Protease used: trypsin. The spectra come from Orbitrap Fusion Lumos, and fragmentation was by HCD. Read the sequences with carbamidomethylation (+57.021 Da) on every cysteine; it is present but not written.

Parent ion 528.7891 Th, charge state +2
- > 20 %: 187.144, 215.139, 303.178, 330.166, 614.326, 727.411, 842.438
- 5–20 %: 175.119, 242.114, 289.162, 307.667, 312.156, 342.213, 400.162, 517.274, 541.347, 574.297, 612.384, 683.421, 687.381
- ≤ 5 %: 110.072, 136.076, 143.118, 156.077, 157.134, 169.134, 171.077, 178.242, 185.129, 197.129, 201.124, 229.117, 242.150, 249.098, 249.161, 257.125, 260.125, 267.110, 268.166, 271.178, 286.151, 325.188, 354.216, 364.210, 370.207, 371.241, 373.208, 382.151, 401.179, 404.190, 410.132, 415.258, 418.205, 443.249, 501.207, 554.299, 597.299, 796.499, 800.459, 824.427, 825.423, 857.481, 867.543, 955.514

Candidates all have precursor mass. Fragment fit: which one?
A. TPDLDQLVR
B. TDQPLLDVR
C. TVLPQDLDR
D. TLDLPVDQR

D.

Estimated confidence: high, 99%
Fragment assignments: [(175.119, "y1"), (303.178, "y2"), (418.205, "y3"), (517.274, "y4"), (614.326, "y5"), (307.667, "y5++"), (727.411, "y6"), (364.210, "y6++"), (842.438, "y7"), (955.514, "y8"), (215.139, "b2"), (330.166, "b3"), (443.249, "b4"), (286.151, "y2-NH3"), (401.179, "y3-NH3"), (597.299, "y5-NH3"), (824.427, "y7-H2O"), (197.129, "b2-H2O"), (312.156, "b3-H2O"), (187.144, "a2"), (415.258, "a4"), (201.124, "internal LD-CO"), (229.117, "internal LD")]
Likely co-fragmented peptide: STALAAGLPVR, charge 2, m/z 528.31; its peaks: b3 260.125, y3 371.241, b4 373.208, y5 541.347, y6 612.384, y7 683.421, y9 867.543